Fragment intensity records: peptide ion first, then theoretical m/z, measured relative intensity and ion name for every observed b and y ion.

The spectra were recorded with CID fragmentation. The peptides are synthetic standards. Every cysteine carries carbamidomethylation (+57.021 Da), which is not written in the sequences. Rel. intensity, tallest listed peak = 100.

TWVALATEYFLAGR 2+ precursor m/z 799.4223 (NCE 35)
* 232.140 <10> (y2)
* 288.134 <16> (b2)
* 303.178 <25> (y3)
* 387.203 <16> (b3)
* 416.262 <36> (y4)
* 428.222 <2> (y7++)
* 458.240 <15> (b4)
* 514.264 <4> (y9++)
* 563.330 <44> (y5)
* 570.806 <2> (y10++)
* 571.324 <29> (b5)
* 606.325 <1> (y11++)
* 642.361 <43> (b6)
* 655.859 <21> (y12++)
* 726.393 <71> (y6)
* 743.409 <18> (b7)
* 748.898 <4> (y13++)
* 855.436 <52> (y7)
* 872.451 <26> (b8)
* 956.484 <100> (y8)
* 1027.521 <91> (y9)
* 1035.515 <21> (b9)
* 1140.605 <26> (y10)
* 1182.583 <29> (b10)
* 1211.642 <39> (y11)
* 1295.667 <31> (b11)
* 1310.710 <25> (y12)
* 1366.704 <44> (b12)
* 1423.726 <9> (b13)

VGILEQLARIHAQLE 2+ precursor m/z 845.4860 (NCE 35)
* 261.145 <2> (y2)
* 389.203 <2> (y3)
* 460.240 <3> (y4)
* 490.798 <2> (b9++)
* 597.299 <13> (y5)
* 615.870 <17> (b11++)
* 640.366 <1> (b6)
* 651.388 <22> (b12++)
* 654.357 <1> (y11++)
* 710.383 <7> (y6)
* 715.417 <100> (b13++)
* 753.451 <2> (b7)
* 767.441 <2> (y13++)
* 771.959 <31> (b14++)
* 795.952 <1> (y14++)
* 824.488 <2> (b8)
* 866.484 <10> (y7)
* 937.521 <12> (y8)
* 980.589 <18> (b9)
* 1050.605 <6> (y9)
* 1093.673 <35> (b10)
* 1178.664 <5> (y10)
* 1230.732 <30> (b11)
* 1301.769 <15> (b12)
* 1307.707 <4> (y11)

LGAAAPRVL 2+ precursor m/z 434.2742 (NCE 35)
* 171.113 <12> (b2)
* 242.150 <14> (b3)
* 278.184 <2> (y5++)
* 313.187 <20> (b4)
* 349.221 <12> (y7++)
* 368.727 <8> (b8++)
* 377.732 <2> (y8++)
* 384.224 <63> (b5)
* 484.324 <100> (y4)
* 555.361 <43> (y5)
* 626.398 <24> (y6)
* 697.436 <12> (y7)
* 736.446 <2> (b8)
* 754.457 <9> (y8)

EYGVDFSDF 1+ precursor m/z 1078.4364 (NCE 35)
* 350.135 <16> (b3)
* 368.145 <7> (y3)
* 449.203 <9> (b4)
* 515.214 <21> (y4)
* 564.230 <21> (b5)
* 630.241 <38> (y5)
* 711.298 <69> (b6)
* 729.309 <10> (y6)
* 786.330 <47> (y7)
* 798.330 <43> (b7)
* 913.357 <100> (b8)
* 949.394 <5> (y8)

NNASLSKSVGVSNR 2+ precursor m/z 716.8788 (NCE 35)
* 289.162 <6> (y2)
* 358.190 <2> (b7++)
* 376.194 <71> (y3)
* 475.262 <19> (y4)
* 479.751 <1> (b10++)
* 532.284 <100> (y5)
* 567.317 <5> (y11++)
* 572.801 <2> (b12++)
* 587.278 <1> (b6)
* 602.836 <1> (y12++)
* 629.823 <2> (b13++)
* 631.352 <32> (y6)
* 659.857 <38> (y13++)
* 718.384 <4> (y7)
* 802.405 <9> (b8)
* 901.474 <28> (b9)
* 958.495 <8> (b10)
* 1057.564 <41> (b11)
* 1144.596 <5> (b12)
* 1258.639 <3> (b13)

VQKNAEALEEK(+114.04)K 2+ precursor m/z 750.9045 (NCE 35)
* 228.134 <7> (b2)
* 356.229 <3> (b3)
* 371.198 <3> (b7++)
* 389.251 <22> (y2)
* 470.272 <9> (b4)
* 518.293 <13> (y3)
* 541.309 <8> (b5)
* 573.293 <2> (y9++)
* 637.341 <100> (y10++)
* 647.336 <24> (y4)
* 670.352 <15> (b6)
* 677.852 <11> (b11++)
* 701.370 <11> (y11++)
* 741.389 <39> (b7)
* 760.420 <12> (y5)
* 831.457 <36> (y6)
* 854.473 <10> (b8)
* 960.500 <25> (y7)
* 983.516 <12> (b9)
* 1031.537 <31> (y8)
* 1112.558 <12> (b10)
* 1145.580 <60> (y9)
* 1273.675 <22> (y10)
* 1354.696 <5> (b11)